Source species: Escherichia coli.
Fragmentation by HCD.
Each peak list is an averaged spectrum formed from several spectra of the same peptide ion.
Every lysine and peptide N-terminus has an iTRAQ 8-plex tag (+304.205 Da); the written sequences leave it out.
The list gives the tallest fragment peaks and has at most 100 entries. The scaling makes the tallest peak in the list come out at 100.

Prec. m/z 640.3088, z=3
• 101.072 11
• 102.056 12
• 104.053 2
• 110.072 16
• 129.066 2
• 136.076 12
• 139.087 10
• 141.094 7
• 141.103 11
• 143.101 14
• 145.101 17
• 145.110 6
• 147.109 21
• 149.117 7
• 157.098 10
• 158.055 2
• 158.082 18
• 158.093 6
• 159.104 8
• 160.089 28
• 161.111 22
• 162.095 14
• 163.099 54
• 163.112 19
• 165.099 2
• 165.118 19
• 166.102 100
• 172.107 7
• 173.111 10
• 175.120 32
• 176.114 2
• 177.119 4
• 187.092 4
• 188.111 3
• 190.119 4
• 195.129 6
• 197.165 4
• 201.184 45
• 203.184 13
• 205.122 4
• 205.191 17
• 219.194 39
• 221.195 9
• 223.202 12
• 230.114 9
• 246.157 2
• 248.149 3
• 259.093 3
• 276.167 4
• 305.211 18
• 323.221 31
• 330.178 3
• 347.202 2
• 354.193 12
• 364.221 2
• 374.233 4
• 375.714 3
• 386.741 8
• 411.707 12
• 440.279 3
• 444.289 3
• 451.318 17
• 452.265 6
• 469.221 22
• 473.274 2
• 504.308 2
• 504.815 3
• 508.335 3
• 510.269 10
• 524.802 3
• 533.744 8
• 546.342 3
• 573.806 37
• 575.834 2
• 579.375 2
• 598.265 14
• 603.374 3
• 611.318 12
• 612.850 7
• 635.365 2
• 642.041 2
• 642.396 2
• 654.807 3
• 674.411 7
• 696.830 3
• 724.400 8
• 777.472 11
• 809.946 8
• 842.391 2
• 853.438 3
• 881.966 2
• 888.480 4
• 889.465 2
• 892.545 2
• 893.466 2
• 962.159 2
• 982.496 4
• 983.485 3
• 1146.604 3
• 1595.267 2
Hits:
1) RMDDDEEITYTAR, high
Chemical formula: C72[13C]7H127N22[15N]O30S | Explained intensity: 20% | Bonds covered: 10 of 12 | Species: Escherichia coli | Residues the ladder does not order: R1-D3
Identified fragments: y1 = 175.12, y2 = 246.16, y3 = 347.20, y4 = 510.27, y5 = 611.32, y6 = 724.40, y7 = 853.44, y8 = 982.50, b3(2+) = 354.19, b4(2+) = 411.71, b5(2+) = 469.22, b6(2+) = 533.74, b7(2+) = 598.27, b8(2+) = 654.81, y1-NH3 = 158.09, y3-NH3 = 330.18, y3-H2O(2+) = 165.10, immonium E = 102.06, immonium M = 104.05, immonium Y = 136.08, cleaved tag = 305.21, y8 13C = 983.49